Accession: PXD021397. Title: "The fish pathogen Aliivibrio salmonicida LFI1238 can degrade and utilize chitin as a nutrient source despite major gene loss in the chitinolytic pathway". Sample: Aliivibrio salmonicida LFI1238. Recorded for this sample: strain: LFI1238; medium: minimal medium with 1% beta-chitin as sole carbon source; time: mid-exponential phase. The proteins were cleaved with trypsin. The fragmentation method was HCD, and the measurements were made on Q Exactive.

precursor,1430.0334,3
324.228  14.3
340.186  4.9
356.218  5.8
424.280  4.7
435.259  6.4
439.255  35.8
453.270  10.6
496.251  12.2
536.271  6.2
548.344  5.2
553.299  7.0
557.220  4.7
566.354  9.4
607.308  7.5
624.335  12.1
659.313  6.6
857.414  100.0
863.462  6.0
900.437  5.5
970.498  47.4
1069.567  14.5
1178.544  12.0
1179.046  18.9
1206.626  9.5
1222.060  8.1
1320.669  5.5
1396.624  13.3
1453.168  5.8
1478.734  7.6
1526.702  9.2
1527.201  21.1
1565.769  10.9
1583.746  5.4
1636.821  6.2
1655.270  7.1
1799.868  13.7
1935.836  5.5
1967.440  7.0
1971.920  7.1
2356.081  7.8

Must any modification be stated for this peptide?
No.

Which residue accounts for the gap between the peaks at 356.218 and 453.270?
Delta = 97.052; match: proline (P) (residue mass 97.053).

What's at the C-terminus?
Arginine (R).

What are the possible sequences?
{"ELLPLLDNAGSIFLGEYSPESAGDYASGTNHVLPTYGYTR": 0.99}

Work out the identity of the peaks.
y4	496.251
y5	659.313
y7	857.414
y8	970.498
y9	1069.567
y10	1206.626
y11	1320.669
y13	1478.734
y14	1565.769
y16	1799.868
y16²⁺	900.437
y18	1971.920
y22	2356.081
y22²⁺	1178.544
y23²⁺	1222.060
y26²⁺	1396.624
y27²⁺	1453.168
y28²⁺	1526.702
y31²⁺	1655.270
b3	356.218
b4	453.270
b5	566.354
b4-H2O	435.259
b5-H2O	548.344
int LLP	324.228
int PLLD	439.255
int PLLDN	553.299
int PESAGD	557.220
int PLLDNA	624.335
y22²⁺+i	1179.046
y28²⁺+i	1527.201

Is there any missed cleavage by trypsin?
It has none.

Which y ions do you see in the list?
y4, y5, y7, y8, y9, y10, y11, y13, y14, y16, y18, y22, y23, y26, y27, y28 and y31.

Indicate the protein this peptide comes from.
Histidinol dehydrogenase (hisD, B6EJ88), residues 334 to 373.

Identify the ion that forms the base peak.
m/z 857.414 corresponds to y7, i.e. the last 7 residues (PTYGYTR), charge 1+.